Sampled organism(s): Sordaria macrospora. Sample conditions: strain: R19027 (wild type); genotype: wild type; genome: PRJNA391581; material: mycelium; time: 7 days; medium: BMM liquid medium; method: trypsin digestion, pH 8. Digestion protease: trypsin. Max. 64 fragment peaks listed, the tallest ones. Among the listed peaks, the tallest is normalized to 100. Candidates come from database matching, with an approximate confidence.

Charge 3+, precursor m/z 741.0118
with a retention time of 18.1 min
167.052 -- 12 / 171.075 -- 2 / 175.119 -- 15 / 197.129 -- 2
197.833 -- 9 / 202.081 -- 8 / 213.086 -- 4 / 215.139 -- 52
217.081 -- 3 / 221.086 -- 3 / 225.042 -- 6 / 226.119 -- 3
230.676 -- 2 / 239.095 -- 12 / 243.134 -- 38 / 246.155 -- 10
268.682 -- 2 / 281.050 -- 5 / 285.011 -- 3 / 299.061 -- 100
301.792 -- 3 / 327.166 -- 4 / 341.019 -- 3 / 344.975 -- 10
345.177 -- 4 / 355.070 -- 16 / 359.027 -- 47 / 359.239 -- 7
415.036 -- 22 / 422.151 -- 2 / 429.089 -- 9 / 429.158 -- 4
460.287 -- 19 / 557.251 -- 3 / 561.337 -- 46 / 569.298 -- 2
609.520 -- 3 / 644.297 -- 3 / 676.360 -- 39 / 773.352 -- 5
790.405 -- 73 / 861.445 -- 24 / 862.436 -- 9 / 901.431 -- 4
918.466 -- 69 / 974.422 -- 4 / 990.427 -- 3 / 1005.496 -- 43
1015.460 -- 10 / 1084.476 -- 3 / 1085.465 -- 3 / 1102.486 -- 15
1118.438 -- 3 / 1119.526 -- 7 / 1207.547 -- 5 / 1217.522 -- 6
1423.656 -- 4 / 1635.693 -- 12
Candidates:
  LETDKPDSESNSGANDTTLAR [99%]
Mass error: -0.3 ppm
Matched intensity: 60%
Bond coverage: 13 of 20
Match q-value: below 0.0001
Protein: 4'-phosphopantetheinyl transferase domain-containing protein (SMACR_00760, A0A8S8ZZY8)
Taxon: Sordaria macrospora
Precursor neutral mass: 2220.014 Da
Residues the ladder does not order: L1-E2, T3-E9
Peak annotations:
175.119: y1
202.081: internal-SN
213.086: internal-PD
215.139: a2
217.081: internal-TD
243.134: b2
246.155: y2
327.166: internal-TDK-H2O
345.177: internal-TDK
359.239: y3
429.158: internal-PDSE
460.287: y4
561.337: y5
569.298: b5-H2O
676.360: y6
790.405: y7
861.445: y8
901.431: y9-NH3
918.466: y9
1005.496: y10
1015.460: b9
1084.476: b10-H2O
1085.465: b10-NH3
1102.486: b10
1119.526: y11